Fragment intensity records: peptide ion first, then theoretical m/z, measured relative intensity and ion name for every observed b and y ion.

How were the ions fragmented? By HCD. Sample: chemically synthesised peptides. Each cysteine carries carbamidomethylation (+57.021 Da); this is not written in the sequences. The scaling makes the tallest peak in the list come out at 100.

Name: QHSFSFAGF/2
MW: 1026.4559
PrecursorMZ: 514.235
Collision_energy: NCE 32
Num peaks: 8
166.086 100 y1
223.108 37 y2
266.125 5 b2
294.145 3 y3
353.157 2 b3
587.257 3 b5
805.363 5 b7
862.384 4 b8

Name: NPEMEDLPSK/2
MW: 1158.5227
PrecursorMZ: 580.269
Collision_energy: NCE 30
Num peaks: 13
147.113 34 y1
212.103 10 b2
234.145 100 y2
331.198 40 y3
341.146 8 b3
444.282 15 y4
523.247 48 y9^2
559.309 16 y5
688.351 20 y6
716.256 3 b6
819.392 31 y7
948.434 17 y8
1045.487 11 y9

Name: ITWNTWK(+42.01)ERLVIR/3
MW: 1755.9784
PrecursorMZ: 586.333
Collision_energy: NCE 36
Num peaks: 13
175.119 29 y1
215.139 19 b2
288.203 5 y2
328.732 6 y5^2
387.271 2 y3
393.253 2 y6^2
478.306 12 y7^2
500.355 6 y4
571.346 15 y8^2
621.870 35 y9^2
678.891 82 y10^2
771.931 100 y11^2
822.454 67 y12^2

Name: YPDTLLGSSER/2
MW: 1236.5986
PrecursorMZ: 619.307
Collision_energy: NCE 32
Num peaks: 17
175.119 10 y1
261.123 11 b2
304.162 2 y2
376.150 11 b3
381.211 5 y7^2
391.194 5 y3
477.198 8 b4
478.226 10 y4
535.247 100 y5
537.775 61 y10^2
590.282 6 b5
648.331 83 y6
703.366 2 b6
761.415 32 y7
862.463 35 y8
977.490 55 y9
1074.543 21 y10

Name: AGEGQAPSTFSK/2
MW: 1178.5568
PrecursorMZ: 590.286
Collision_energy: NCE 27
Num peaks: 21
129.066 20 b2
147.113 4 y1
234.145 12 y2
258.108 22 b3
315.130 15 b4
333.676 5 y6^2
381.213 8 y3
433.224 2 y8^2
443.188 15 b5
461.735 3 y9^2
482.261 5 y4
514.226 16 b6
526.256 3 y10^2
554.767 5 y11^2
569.293 6 y5
666.346 100 y6
737.383 58 y7
865.441 9 y8
922.463 30 y9
1051.505 2 y10
1108.527 1 y11

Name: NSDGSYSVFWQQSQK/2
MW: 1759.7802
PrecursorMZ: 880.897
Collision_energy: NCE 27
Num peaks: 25
147.113 6 y1
202.082 19 b2
275.171 5 y2
317.109 8 b3
362.203 22 y3
374.131 5 b4
461.163 10 b5
490.262 20 y4
618.321 27 y5
624.226 5 b6
711.258 4 b7
780.360 2 y13^2
804.400 52 y6
810.326 4 b8
823.876 1 y14^2
951.468 100 y7
957.395 4 b9
1050.537 30 y8
1137.569 61 y9
1143.474 3 b10
1271.533 2 b11
1300.632 31 y10
1387.664 12 y11
1444.686 17 y12
1559.713 10 y13

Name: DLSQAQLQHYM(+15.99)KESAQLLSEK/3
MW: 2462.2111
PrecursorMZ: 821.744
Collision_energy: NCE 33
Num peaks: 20
147.113 38 y1
229.118 100 b2
276.155 18 y2
316.150 15 b3
363.187 56 y3
476.271 27 y4
515.246 13 b5
589.356 20 y5
640.332 9 y11^2
717.414 6 y6
756.389 8 b7
788.451 9 y7
790.393 27 y13^2
854.422 8 y14^2
875.483 20 y8
884.447 9 b8
1004.526 15 y9
1010.512 33 y17^2
1118.057 9 y19^2
1132.621 13 y10

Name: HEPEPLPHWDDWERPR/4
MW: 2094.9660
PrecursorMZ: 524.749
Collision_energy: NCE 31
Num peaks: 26
175.119 2 y1
214.640 1 y3^2
247.106 2 b4^2
267.109 41 b2
272.172 6 y2
295.632 5 b5^2
372.201 22 y5^2
429.714 9 y6^2
432.867 12 y9^3
465.218 40 y10^3
469.230 2 b8^2
487.228 2 y7^2
493.204 43 b4
535.264 12 y12^3
580.268 30 y8^2
590.257 6 b5
610.629 10 y14^3
648.797 20 y9^2
697.323 100 y10^2
703.341 14 b6
743.395 6 y5
753.865 6 y11^2
802.392 51 y12^2
858.422 6 y6
866.913 2 y13^2
973.449 1 y7

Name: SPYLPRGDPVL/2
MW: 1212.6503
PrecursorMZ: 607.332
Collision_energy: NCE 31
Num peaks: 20
132.102 11 y1
185.092 27 b2
231.170 2 y2
328.223 7 y3
348.155 47 b3
386.211 1 b7^2
443.725 23 b8^2
461.239 13 b4
492.251 20 b9^2
541.785 4 b10^2
563.816 9 y10^2
656.373 3 y6
714.393 2 b6
753.425 100 y7
866.509 33 y8
886.442 50 b8
983.495 18 b9
1029.573 45 y9
1082.563 17 b10
1126.625 2 y10

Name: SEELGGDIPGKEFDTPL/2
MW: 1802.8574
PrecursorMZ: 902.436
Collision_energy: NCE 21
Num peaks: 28
217.082 4 b2
229.155 100 y2
330.202 12 y3
346.124 9 b3
445.229 2 y4
459.209 8 b4
516.230 4 b5
573.251 2 b6
592.298 2 y5
688.278 15 b7
729.877 4 y14^2
788.362 25 b15^2
794.399 4 y15^2
801.362 46 b8
836.889 8 b16^2
849.435 3 y7
898.415 2 b9
906.457 3 y8
1003.509 84 y9
1116.594 6 y10
1212.574 2 b12
1231.620 2 y11
1288.642 7 y12
1345.663 8 y13
1359.643 6 b13
1458.747 2 y14
1474.670 8 b14
1575.717 45 b15